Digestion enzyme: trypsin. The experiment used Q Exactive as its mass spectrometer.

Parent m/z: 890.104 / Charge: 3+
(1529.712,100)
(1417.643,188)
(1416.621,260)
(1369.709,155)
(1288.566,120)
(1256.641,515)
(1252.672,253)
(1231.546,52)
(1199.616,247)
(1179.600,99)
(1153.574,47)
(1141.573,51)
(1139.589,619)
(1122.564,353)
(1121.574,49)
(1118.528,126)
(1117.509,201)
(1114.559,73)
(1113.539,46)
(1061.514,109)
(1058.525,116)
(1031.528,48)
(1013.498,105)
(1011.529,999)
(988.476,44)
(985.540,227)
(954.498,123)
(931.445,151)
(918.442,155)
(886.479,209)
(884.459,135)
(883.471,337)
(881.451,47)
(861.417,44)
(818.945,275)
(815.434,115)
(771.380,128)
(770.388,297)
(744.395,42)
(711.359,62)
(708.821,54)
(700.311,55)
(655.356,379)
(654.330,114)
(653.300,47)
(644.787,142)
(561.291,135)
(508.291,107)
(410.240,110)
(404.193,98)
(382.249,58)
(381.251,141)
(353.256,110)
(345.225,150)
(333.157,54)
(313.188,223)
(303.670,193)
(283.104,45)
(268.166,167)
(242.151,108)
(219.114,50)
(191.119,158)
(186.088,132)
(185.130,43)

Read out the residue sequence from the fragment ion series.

The neutral mass calculated from the precursor m/z 890.104 and charge 3+ is 2667.290 Da.

y series, read from the C-terminus, beginning at water plus a proton (19.018):
y? 345.225: +326.207 = a gap, not read here
y? 508.291: +163.066 = Y
y? 655.356: +147.065 = F
y? 770.388: +115.032 = D
y? 883.471: +113.083 = L/I
y? 954.498: +71.027 = A
y? 1011.529: +57.031 = G
y? 1139.589: +128.060 = Q
y? 1252.672: +113.083 = L/I
From the last y ion to the whole peptide (MH+): 1415.63 = a gap, not read here

b ladder (N-terminus first), start = proton (1.007):
b2 219.114: +218.107 = a gap (could be A + F, in either order)
b3 333.157: +114.043 = N
b4 404.193: +71.036 = A
b6 654.330: +250.137 = a gap (could be H + L/I, in either order)
b7 711.359: +57.029 = G
b9 931.445: +220.086 = a gap (could be G + Y, in either order)
b10 988.476: +57.031 = G
b11 1117.509: +129.033 = E
b12 1231.546: +114.037 = N
b13 1288.566: +57.020 = G
b14 1416.621: +128.055 = Q
b15 1529.712: +113.091 = L/I

These steps get as far as [218.107]NA[250.137]G[220.086]GENGQLQGALDFY[326.207], leaving the gaps open. Mass does not tell L from I, so L stands for either.

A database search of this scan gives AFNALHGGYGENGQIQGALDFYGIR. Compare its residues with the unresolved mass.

AF weighs 218.106, for the gap of 218.107.
LH weighs 250.143, for the gap of 250.137.
GY weighs 220.085, for the gap of 220.086.
GIR weighs 326.207, for the gap of 326.207.
The whole peptide comes to 2667.283 Da, against 2667.290 measured.

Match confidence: confident
Peak identities: 1011.529 is y9, 1139.589 is y10, 655.356 is y5, 1122.564 is y10-17, 883.471 is y7, 770.388 is y6, 1416.621 is b14, 1252.672 is y11, 1117.509 is b11, 191.119 is a2, 931.445 is b9, 345.225 is y3, 644.787 is b13^2+, 561.291 is y10-18^2+, 186.088 is internal NA, 954.498 is y8, 1288.566 is b13, 654.330 is b6, 242.151 is internal QI, 508.291 is y4, 1529.712 is b15, 404.193 is b4, 711.359 is b7, 700.311 is b14-17^2+, 708.821 is b14^2+, 333.157 is b3, 1231.546 is b12, 219.114 is b2, 1121.574 is y10-18, 988.476 is b10, 185.130 is internal AL